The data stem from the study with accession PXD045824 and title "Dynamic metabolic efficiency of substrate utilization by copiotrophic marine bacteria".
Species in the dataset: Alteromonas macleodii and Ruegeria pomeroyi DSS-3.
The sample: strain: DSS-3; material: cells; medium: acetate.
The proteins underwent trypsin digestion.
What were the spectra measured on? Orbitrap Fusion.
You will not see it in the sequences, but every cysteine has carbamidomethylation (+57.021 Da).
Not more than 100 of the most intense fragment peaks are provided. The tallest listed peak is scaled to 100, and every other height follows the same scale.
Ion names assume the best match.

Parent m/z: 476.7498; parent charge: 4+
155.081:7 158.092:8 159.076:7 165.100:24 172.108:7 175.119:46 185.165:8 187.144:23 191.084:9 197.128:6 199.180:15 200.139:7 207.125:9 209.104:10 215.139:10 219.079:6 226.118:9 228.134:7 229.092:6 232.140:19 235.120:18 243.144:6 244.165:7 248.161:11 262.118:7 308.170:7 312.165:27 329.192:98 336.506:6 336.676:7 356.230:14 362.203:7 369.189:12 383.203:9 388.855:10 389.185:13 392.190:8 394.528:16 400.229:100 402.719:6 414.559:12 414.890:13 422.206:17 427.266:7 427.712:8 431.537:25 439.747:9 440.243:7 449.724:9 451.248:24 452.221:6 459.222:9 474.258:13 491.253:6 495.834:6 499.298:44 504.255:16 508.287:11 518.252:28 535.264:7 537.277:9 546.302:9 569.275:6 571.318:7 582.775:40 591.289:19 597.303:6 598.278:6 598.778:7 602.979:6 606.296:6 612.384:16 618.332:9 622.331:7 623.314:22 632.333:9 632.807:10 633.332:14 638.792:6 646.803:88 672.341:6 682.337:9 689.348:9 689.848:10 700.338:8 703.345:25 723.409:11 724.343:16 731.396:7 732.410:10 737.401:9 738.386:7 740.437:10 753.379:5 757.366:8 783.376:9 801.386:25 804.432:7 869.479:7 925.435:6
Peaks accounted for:
* 175.12 = y1
* 232.14 = y2
* 329.19 = y3
* 165.10 = y3^2
* 400.23 = y4
* 499.30 = y5
* 612.38 = y6
* 740.44 = y7
* 869.48 = y8
* 602.98 = y16^3
* 369.19 = b3
* 537.28 = b5
* 700.34 = b6
* 801.39 = b7
* 449.72 = b8^2
* 518.25 = b9^2
* 582.78 = b10^2
* 388.86 = b10^3
* 646.80 = b11^2
* 431.54 = b11^3
* 703.35 = b12^2
* 158.09 = y1-NH3
* 312.17 = y3-NH3
* 383.20 = y4-NH3
* 723.41 = y7-NH3
* 783.38 = b7-H2O
* 392.19 = b7-H2O^2
* 672.34 = a6
* 155.08 = internal PG
* 207.13 = internal PH-CO
* 226.12 = internal APG
* 235.12 = internal PH
Candidate sequences:
1. PDRPAYTPHEQLVAPGR (confidence 99%)
Modified residues: none; Formula: C84H130N26O25; Error: +0.0 ppm; Share of listed intensity explained: 55%; Residues the ladder does not order: D2-R3, P4-A5